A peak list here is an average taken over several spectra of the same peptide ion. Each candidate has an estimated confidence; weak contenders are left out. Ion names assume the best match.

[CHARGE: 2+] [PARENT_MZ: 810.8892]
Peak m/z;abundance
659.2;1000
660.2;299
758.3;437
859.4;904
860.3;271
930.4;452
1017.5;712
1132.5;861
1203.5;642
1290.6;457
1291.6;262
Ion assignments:
659.2	y7
758.3	y8 +V
859.4	y9 +T
930.4	y10 +A
1017.5	y11 +S
1132.5	y12 +D
1203.5	y13 +A
1290.6	y14 +S
660.2	y7 M+1
860.3	y9 M+1
1291.6	y14 M+1
Assignment: ATASSADSATVSADAPAK
Reliability: 90%
Other candidates: -
PTMs: none
Formula: C65H109N19O29
Matched intensity: 100%
Cleavages seen: 8 of 17
Stretches of unproven order: A1-S4, S12-K18

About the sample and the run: Taxon: Zea mays. MS2 fragmentation method: HCD. The fragment scans are low resolution (about ±0.5 m/z).